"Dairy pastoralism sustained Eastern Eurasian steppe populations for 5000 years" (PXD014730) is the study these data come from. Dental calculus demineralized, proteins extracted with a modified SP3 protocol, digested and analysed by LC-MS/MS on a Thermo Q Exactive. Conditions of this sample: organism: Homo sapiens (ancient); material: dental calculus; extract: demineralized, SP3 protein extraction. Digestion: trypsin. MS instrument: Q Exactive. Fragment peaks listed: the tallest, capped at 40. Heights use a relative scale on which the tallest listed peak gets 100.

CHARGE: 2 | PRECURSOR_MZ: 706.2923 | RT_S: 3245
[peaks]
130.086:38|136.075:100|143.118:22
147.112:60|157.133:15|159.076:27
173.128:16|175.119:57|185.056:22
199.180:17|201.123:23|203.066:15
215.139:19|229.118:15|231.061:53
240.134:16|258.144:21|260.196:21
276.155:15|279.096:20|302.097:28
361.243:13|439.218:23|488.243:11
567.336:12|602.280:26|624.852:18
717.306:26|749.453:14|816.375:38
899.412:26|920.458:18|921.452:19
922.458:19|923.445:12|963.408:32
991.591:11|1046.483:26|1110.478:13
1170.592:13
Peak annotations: 147.112 [y1 +K], 276.155 [y2 +E], 439.218 [y3 +Y], 602.280 [y4 +Y], 717.306 [y5 +D], 816.375 [y6 +V], 963.408 [y7 +M[+15.9949]], 1110.478 [y8 +F], 231.061 [b2 +DN[+0.9840]], 302.097 [b3 +A], 130.086 [y1-NH3], 258.144 [y2-H2O], 899.412 [y7-CH4SO], 1046.483 [y8-CH4SO], 203.066 [a2], 279.096 [int. DY], 136.075 [imm Y]
Possible identities:
#1 DN[+0.9840]AFM[+15.9949]VDYYEK: 98%
Chemical formula: C63H86N12O23S
Calculated monoisotopic mass: 1410.5649 Da
Error: +3.6 ppm
Explained intensity: 57%
Neutral mass: 1410.570 Da